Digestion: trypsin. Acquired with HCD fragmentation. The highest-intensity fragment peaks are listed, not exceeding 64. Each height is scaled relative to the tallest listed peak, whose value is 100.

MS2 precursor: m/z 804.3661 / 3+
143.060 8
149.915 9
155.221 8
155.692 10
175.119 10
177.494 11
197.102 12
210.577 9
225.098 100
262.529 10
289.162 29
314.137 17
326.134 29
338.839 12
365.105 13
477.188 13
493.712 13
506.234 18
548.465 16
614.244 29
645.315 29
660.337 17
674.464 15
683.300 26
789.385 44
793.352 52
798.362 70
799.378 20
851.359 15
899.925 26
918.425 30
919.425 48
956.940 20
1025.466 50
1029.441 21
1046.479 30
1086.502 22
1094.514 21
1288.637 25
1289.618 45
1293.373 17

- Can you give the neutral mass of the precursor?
  2410.076 Da; that is (m/z − 1.00728) times 3.

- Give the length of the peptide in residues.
  The peptide has 19 residues.

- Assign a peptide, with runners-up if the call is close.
  HSHHDKHEDNKQEENKENR (confident, 99%)

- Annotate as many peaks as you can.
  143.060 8 none
149.915 9 none
155.221 8 none
155.692 10 none
175.119 10 y1
177.494 11 none
197.102 12 a2
210.577 9 none
225.098 100 b2
262.529 10 none
289.162 29 y2
314.137 17 none
326.134 29 none
338.839 12 none
365.105 13 none
477.188 13 internal SHHD
493.712 13 none
506.234 18 none
548.465 16 none
614.244 29 b5
645.315 29 none
660.337 17 y5
674.464 15 none
683.300 26 b11++
789.385 44 y6
793.352 52 none
798.362 70 precursor-H2O+++
799.378 20 none
851.359 15 none
899.925 26 none
918.425 30 y7
919.425 48 none
956.940 20 y15++
1025.466 50 y16++
1029.441 21 y8-NH3
1046.479 30 y8
1086.502 22 none
1094.514 21 none
1288.637 25 y10
1289.618 45 none
1293.373 17 none

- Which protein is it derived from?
  Filaggrin (FLG, P20930), residues 104 to 122.